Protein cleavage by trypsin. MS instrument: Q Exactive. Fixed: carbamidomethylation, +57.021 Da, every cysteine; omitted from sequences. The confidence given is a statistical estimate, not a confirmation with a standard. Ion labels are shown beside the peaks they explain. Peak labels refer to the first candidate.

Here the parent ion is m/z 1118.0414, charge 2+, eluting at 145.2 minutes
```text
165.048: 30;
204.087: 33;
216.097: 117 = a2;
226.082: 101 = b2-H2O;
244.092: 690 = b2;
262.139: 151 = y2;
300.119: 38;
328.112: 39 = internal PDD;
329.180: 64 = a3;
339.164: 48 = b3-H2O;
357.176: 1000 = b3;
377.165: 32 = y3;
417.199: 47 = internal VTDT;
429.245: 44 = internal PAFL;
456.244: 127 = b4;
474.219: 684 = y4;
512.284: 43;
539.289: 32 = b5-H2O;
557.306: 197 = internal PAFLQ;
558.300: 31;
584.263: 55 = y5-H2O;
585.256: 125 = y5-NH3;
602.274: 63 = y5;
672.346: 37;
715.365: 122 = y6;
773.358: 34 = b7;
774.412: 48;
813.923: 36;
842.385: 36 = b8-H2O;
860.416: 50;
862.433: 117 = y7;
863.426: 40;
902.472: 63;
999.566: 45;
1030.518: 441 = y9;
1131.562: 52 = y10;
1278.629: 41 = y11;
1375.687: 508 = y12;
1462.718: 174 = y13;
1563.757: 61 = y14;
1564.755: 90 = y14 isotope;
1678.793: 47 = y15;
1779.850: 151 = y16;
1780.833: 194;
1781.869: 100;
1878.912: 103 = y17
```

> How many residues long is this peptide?
20 residues.

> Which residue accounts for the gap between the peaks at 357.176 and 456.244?
With a residue mass of 99.068, valine (V) matches the gap of 99.068.

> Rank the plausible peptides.
NEIVTDTSPFTPAFLQPDDK, probability 99%

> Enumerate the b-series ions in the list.
b2, b3, b4 and b7.